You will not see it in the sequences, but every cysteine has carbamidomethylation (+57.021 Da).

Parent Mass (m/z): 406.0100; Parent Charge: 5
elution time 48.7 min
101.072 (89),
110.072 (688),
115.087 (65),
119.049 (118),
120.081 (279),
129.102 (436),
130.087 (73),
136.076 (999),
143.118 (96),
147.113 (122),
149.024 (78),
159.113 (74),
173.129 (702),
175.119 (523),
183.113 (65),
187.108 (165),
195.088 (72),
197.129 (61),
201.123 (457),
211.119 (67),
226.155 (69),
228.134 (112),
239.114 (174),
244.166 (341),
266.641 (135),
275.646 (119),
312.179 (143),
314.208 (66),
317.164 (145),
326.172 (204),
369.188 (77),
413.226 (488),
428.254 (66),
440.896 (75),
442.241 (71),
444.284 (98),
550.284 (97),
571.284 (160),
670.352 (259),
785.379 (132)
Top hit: TVINYDVARDIDTHTHR (99%)
Formula: C86H136N28O29
Calculated monoisotopic mass: 2025.0028 Da
Mass error: +5.3 ppm
Explained intensity: 65%
Protein match: ATP-dependent RNA helicase DDX42 (DDX42, Q86XP3)
Position in protein: 569-585
Measured neutral mass: 2025.014 Da
Order not shown by the fragments: T1-V2, Y5-D6, V7-D12
Ions assigned: 175.119 [y1 +R] | 312.179 [y2 +H] | 413.226 [y3 +T] | 550.284 [y4 +H] | 275.646 [y4^2+] | 326.172 [y5^2+ +T] | 440.896 [y11^3+] | 201.123 [b2 +TV] | 314.208 [b3 +I] | 428.254 [b4 +N] | 266.641 [y4-18^2+] | 317.164 [y5-18^2+] | 183.113 [b2-18] | 173.129 [a2] | 211.119 [TH-28 internal] | 228.134 [IN internal] | 239.114 [TH internal] | 442.241 [DVAR internal] | 110.072 [immonium H] | 136.076 [immonium Y]

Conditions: The sample was prepared from Homo sapiens. Sample details: material: peripheral blood mononuclear cells; treatment: untreated control; extract: nuclear proteins; method: Q Exactive LC-MS/MS. Protease used: trypsin. Fragmentation type: HCD.